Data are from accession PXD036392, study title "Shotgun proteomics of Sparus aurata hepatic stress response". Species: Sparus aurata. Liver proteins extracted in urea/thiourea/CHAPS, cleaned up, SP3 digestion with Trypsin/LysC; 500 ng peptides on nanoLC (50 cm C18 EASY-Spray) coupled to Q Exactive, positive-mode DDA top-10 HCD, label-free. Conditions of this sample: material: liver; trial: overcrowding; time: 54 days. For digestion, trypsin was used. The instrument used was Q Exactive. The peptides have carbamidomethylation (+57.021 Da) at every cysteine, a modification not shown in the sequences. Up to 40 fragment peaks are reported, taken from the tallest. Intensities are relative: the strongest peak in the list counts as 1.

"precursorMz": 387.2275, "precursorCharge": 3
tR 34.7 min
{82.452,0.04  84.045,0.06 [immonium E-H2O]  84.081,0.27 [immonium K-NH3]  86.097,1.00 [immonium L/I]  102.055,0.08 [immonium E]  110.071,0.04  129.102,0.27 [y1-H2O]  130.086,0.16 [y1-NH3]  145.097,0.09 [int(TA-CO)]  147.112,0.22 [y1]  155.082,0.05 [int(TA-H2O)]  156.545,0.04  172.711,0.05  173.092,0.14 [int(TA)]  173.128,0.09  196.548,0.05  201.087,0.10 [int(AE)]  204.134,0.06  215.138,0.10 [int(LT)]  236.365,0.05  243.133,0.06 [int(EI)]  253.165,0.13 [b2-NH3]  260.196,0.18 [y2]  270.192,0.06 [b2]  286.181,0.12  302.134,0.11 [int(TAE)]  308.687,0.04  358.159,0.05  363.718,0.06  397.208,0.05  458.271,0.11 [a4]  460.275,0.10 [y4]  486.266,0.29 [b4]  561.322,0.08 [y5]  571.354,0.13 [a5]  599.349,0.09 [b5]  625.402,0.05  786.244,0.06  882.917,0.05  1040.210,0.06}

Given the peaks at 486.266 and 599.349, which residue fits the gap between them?
Taking the difference yields 113.083, in agreement with leucine or isoleucine (L/I), residue mass 113.084.

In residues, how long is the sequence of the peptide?
It has 10 residues.

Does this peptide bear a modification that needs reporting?
Modifications to report: none.

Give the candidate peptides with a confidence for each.
IRESLTAEIK (99%)